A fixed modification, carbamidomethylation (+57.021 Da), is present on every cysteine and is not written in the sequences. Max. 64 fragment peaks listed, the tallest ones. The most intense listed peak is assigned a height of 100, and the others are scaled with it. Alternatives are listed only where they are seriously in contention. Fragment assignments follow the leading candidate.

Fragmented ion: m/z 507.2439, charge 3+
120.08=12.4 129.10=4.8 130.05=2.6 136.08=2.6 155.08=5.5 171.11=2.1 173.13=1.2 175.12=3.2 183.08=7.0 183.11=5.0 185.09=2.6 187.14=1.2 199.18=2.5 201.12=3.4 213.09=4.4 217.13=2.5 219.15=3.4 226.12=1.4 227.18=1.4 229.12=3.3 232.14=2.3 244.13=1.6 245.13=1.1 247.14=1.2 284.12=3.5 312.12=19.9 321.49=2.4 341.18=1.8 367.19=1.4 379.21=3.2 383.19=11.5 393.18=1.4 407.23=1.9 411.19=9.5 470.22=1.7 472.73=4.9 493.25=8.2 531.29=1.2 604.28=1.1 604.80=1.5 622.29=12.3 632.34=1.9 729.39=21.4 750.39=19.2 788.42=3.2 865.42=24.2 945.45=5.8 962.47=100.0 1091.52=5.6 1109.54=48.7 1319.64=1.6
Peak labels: 120.08 imm F, 155.08 a2, 175.12 y1, 183.08 b2, 185.09 internal PD-CO, 201.12 internal EV-CO, 213.09 internal PD, 217.13 internal FP-CO, 219.15 internal VF-CO, 229.12 internal EV, 232.14 y2, 244.13 internal DK, 245.13 internal FP, 247.14 internal VF, 284.12 a3, 312.12 b3, 341.18 internal PDK, 367.19 y6-NH3++, 379.21 y3, 383.19 a4, 393.18 b4-H2O, 411.19 b4, 470.22 internal PDKE, 472.73 y8-H2O++, 493.25 y4, 604.28 y5-H2O, 604.80 y10++, 622.29 y5, 750.39 y6, 865.42 y7, 945.45 y8-NH3, 962.47 y8, 1091.52 y9-H2O, 1109.54 y9, 1319.64 y11-H2O
Proposed sequence: (-17.03)-QAEVFPDKENFGR, 99%
Modified residues: cyclisation to pyroglutamate on the N-terminus
Formula: C68H98N18O22
Precursor error: -0.3 ppm
Explained intensity: 86%
Bond coverage: 11 of 12
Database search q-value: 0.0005
Measured neutral mass: 1518.710 Da
Order not fixed by the main ion series: Q1-A2

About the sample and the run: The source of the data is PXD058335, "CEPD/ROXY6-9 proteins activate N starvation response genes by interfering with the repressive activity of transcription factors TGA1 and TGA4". Source species: Arabidopsis thaliana. Peptides were generated by digestion with trypsin. The measurements were made on Q Exactive HF. Charge deconvolution was applied to those fragments whose charge was readable.